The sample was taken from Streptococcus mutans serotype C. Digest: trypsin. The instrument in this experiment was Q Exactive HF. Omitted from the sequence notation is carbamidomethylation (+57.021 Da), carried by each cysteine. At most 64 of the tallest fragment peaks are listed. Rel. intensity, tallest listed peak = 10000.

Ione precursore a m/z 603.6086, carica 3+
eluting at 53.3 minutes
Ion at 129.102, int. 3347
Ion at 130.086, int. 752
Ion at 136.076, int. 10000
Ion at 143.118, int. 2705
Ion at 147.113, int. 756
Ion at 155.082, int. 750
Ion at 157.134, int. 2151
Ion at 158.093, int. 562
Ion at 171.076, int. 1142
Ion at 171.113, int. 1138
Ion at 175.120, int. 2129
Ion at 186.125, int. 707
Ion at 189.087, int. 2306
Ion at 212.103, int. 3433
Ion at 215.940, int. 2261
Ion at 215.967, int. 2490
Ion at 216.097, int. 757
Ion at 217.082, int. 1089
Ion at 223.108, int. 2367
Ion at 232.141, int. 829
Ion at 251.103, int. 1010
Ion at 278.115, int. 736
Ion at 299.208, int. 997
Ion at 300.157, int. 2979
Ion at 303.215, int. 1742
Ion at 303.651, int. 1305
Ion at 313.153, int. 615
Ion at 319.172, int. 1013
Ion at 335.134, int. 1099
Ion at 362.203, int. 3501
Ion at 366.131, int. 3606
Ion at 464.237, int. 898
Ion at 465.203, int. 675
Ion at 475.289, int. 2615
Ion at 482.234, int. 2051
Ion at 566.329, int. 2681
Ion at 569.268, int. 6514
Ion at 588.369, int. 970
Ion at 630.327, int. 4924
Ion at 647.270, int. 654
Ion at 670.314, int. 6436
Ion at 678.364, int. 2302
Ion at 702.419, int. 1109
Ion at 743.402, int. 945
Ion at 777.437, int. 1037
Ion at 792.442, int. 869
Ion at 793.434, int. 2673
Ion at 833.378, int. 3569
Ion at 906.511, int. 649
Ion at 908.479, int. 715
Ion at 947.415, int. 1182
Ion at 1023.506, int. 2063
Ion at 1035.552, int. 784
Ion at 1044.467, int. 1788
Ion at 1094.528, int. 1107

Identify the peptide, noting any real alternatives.
SEGNYITPNYTSYSGR
Confidence in the match: 99%

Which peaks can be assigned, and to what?
136.076 -> imm. Y | 158.093 -> y1-17 | 175.120 -> y1 | 189.087 -> a2 | 217.082 -> b2 | 232.141 -> y2 | 313.153 -> internal TPN | 319.172 -> y3 | 335.134 -> internal GNY | 465.203 -> y4-17 | 482.234 -> y4 | 569.268 -> y5 | 647.270 -> b6-17 | 670.314 -> y6 | 833.378 -> y7 | 947.415 -> y8 | 1044.467 -> y9

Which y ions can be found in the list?
y1, y2, y3, y4, y5, y6, y7, y8 and y9.

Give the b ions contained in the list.
b2.

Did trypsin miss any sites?
Count: 0.

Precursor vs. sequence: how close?
The expected m/z is 603.6077, making the error +1.5 ppm.